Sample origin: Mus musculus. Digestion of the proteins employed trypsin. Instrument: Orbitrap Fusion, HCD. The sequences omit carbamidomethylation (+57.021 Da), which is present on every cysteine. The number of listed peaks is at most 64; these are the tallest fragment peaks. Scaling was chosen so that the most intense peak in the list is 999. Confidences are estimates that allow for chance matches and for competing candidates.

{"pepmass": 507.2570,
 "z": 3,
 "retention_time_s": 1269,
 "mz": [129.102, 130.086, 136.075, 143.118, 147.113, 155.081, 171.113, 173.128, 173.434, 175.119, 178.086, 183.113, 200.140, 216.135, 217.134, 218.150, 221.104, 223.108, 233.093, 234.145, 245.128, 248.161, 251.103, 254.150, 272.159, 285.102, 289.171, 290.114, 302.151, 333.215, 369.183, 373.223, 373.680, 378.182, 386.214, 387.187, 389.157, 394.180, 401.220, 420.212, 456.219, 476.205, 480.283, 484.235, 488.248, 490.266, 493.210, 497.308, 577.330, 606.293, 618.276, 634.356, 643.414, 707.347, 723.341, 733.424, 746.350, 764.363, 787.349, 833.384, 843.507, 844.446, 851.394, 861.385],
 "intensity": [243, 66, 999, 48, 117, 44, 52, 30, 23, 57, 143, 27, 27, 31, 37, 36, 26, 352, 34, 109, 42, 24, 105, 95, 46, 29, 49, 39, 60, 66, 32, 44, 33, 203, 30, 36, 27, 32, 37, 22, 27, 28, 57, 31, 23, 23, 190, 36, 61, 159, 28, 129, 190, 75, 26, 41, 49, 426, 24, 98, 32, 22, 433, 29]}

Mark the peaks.
129.102 y1-18; 130.086 y1-17; 147.113 y1; 183.113 b2-17; 200.140 b2; 216.135 y2-18; 234.145 y2; 289.171 y5^2; 333.215 y3; 480.283 y4; 484.235 b4; 577.330 y5; 634.356 y6; 723.341 b7-64; 733.424 y7; 787.349 b7

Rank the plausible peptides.
AKM(+15.99)HSSEVGPFVSK 0.99

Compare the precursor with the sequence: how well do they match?
By calculation the m/z is 507.2573, which means an error of -0.6 ppm.

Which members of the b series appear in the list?
b2, b4 and b7.

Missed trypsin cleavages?
The enzyme failed to cut after K2, giving a count of 1.